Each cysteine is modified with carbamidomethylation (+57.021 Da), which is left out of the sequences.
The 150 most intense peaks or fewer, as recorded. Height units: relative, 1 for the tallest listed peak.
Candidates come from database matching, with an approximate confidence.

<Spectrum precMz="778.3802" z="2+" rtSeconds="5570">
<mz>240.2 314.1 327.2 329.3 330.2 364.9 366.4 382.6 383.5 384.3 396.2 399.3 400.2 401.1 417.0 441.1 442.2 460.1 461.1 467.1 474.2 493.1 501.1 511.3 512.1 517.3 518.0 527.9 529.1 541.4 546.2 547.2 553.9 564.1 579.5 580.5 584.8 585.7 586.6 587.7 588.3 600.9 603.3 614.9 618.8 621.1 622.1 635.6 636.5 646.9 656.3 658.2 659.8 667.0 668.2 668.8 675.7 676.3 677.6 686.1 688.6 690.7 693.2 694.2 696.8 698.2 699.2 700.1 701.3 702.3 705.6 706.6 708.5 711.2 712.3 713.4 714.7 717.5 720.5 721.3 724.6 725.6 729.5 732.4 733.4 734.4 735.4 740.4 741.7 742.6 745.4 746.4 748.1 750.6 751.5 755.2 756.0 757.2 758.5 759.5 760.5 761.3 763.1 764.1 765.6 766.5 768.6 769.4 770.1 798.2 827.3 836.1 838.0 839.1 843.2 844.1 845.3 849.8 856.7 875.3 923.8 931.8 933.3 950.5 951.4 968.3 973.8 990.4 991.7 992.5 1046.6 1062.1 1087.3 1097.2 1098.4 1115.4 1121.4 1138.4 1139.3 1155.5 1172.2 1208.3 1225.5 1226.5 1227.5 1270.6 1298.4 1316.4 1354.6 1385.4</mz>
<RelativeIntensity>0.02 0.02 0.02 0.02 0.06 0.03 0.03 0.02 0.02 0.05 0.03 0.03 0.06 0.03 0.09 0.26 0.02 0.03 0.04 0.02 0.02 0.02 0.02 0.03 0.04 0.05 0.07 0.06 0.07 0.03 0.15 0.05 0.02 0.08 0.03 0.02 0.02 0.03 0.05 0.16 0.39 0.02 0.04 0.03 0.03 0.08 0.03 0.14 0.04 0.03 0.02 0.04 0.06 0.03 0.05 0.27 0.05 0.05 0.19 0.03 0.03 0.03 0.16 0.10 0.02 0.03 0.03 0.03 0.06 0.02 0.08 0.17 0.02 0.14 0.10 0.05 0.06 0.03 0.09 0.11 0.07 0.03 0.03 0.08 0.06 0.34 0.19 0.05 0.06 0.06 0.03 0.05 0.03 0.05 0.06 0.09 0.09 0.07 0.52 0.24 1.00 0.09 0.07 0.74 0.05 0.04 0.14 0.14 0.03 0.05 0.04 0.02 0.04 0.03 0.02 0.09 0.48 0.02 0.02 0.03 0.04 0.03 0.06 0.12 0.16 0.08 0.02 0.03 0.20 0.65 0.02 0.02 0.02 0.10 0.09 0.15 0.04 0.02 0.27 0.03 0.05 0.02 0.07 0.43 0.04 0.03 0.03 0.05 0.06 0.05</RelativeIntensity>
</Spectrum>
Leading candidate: NSQSFFSGLFGGSSK(+6.02)
Confidence: 99%
PTMs: a heavy SILAC label on K15 | Intensity explained: 41% | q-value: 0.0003 | Species: Mus musculus | Observed mass: 1554.746 Da | Residues the ladder does not order: S14-K15
Ions assigned: 240.2: y2 | 327.2: y3 | 330.2: b3 | 400.2: b4-NH3 | 417.0: b4 | 441.1: y5 | 442.2: y5 M+1 | 546.2: b5-H2O | 564.1: b5 | 588.3: y6 | 668.8: y13-H2O 2+ | 677.6: y13 2+ | 693.2: b6-H2O | 701.3: y7 | 702.3: y7 M+1 | 711.2: b6 | 721.3: y14 2+ | 740.4: y8-H2O | 758.5: y8 | 759.5: y8 M+1 | 798.2: b7 | 845.3: y9 | 950.5: b9-H2O | 951.4: b9-NH3 | 968.3: b9 | 992.5: y10 | 1115.4: b10 | 1139.3: y11 | 1226.5: y12 | 1227.5: y12 M+1 | 1354.6: y13

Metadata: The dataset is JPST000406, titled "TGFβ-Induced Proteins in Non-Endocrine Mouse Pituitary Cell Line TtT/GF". The material is from Mus musculus. Conditions of this sample: strain: TtT/GF; material: cultured cells; silac mix: vehicle (light) and SB431542 TGFβ receptor I inhibitor (heavy); fraction: fraction 23. The digest was prepared with trypsin. Acquired on LTQ Orbitrap. Fragment tolerance: 0.5 m/z.